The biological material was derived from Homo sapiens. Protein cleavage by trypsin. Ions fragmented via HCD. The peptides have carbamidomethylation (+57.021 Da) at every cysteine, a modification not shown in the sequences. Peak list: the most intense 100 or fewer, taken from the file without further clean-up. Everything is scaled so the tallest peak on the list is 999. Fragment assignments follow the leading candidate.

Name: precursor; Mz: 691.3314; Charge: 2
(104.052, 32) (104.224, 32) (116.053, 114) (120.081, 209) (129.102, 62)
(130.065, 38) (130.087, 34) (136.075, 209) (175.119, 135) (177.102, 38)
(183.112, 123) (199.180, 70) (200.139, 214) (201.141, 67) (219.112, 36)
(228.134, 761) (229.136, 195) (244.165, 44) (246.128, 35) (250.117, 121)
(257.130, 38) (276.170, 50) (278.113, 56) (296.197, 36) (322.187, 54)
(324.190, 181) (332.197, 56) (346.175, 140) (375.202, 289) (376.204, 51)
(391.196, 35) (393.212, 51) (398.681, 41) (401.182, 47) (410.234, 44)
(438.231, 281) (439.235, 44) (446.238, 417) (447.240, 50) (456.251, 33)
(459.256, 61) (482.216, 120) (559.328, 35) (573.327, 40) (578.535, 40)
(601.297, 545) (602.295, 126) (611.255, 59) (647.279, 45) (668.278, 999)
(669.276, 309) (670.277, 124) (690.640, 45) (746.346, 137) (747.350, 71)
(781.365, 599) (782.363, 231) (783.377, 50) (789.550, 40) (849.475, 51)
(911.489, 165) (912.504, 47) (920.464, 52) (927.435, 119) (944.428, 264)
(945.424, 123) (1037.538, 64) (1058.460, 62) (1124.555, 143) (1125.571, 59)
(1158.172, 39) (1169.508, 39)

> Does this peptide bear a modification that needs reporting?
Yes, it is modified: cyclisation to pyroglutamate on the N-terminus.

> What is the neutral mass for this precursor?
1380.648 Da, which is the difference m/z − 1.00728 multiplied by 2.

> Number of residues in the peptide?
Residues: 11.

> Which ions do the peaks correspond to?
175.119: y1+, 322.187: y2+, 482.216: y3+, 611.255: y4+, 668.278: y5+, 781.365: y6+, 944.428: y7+, 1058.460: y8+, 324.190: b3+, 438.231: b4+, 601.297: b5+, 183.112: a2+, 296.197: a3+, 200.139: LN-CO internal, 228.134: LN internal, 250.117: NY-CO internal, 278.113: NY internal, 391.196: LNY internal, 120.081: Imm-F, 136.075: Imm-Y, 201.141: LN-CO internal M+1, 229.136: LN internal M+1, 439.235: b4+ M+1, 602.295: b5+ M+1, 669.276: y5+ M+1, 670.277: y5+ M+2, 782.363: y6+ M+1, 945.424: y7+ M+1

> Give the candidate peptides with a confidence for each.
[-17.0265]-QVLNYLGECFR [99%]

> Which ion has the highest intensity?
m/z 668.278 represents y5+, namely the last 5 residues (GECFR), charge 1+.

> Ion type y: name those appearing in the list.
y1, y2, y3, y4, y5, y6, y7 and y8.